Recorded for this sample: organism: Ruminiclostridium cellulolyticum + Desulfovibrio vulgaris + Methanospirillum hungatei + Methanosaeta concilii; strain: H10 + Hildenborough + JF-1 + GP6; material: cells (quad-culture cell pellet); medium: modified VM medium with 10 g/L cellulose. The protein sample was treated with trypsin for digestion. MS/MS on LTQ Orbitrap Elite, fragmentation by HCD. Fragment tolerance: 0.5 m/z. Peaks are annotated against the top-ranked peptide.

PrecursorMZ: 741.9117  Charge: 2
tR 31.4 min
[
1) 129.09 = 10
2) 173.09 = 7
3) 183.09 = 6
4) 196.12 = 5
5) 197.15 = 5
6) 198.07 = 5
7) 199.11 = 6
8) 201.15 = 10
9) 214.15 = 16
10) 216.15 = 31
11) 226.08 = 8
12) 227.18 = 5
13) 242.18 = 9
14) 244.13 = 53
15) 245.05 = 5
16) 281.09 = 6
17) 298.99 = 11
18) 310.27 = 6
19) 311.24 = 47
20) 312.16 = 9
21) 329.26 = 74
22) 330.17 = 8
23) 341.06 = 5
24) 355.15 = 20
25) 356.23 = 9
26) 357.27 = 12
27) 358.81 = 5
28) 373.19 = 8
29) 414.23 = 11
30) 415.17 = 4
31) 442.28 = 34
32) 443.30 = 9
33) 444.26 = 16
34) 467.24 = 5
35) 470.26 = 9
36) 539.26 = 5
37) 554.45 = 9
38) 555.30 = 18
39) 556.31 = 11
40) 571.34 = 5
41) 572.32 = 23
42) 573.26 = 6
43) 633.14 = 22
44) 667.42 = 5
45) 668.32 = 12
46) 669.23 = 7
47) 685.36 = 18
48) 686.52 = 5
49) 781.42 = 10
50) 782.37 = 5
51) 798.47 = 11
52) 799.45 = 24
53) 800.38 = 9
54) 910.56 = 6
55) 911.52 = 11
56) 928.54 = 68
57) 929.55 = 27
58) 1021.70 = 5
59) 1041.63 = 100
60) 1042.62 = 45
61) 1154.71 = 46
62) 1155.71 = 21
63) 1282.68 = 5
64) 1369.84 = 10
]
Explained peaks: [(244.13, "y2 +PK"), (373.19, "y3 +E"), (444.26, "y4 +A"), (572.32, "y5 +Q"), (685.36, "y6 +I"), (799.45, "y7 +N"), (928.54, "y8 +E"), (1041.63, "y9 +I"), (1154.71, "y10 +I"), (1282.68, "y11 +Q"), (1369.84, "y12 +S"), (201.15, "b2 +IS"), (329.26, "b3 +Q"), (442.28, "b4 +I"), (798.47, "b7 +IEN"), (911.52, "b8 +I"), (129.09, "y1-H2O"), (226.08, "y2-H2O"), (355.15, "y3-H2O"), (668.32, "y6-NH3"), (910.56, "y8-H2O"), (183.09, "b2-H2O"), (311.24, "b3-H2O"), (1021.70, "b9-H2O"), (173.09, "a2"), (414.23, "a4"), (555.30, "b5 or y5-NH3"), (781.42, "b7-NH3 or y7-H2O"), (443.30, "b4 13C"), (573.26, "y5 13C"), (686.52, "y6 13C"), (800.38, "y7 13C"), (929.55, "y8 13C"), (1042.62, "y9 13C"), (1155.71, "y10 13C")]
Best hit: ISQIIENIQAEPK
Reliability: firm
Modifications: none
Molecular formula: C65H111N17O22
Calculated monoisotopic mass: 1481.8090 Da
Mass error: -0.1 ppm
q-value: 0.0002
Taxon: Ruminiclostridium cellulolyticum
Observed mass: 1481.809 Da
Order not shown by the fragments: P12-K13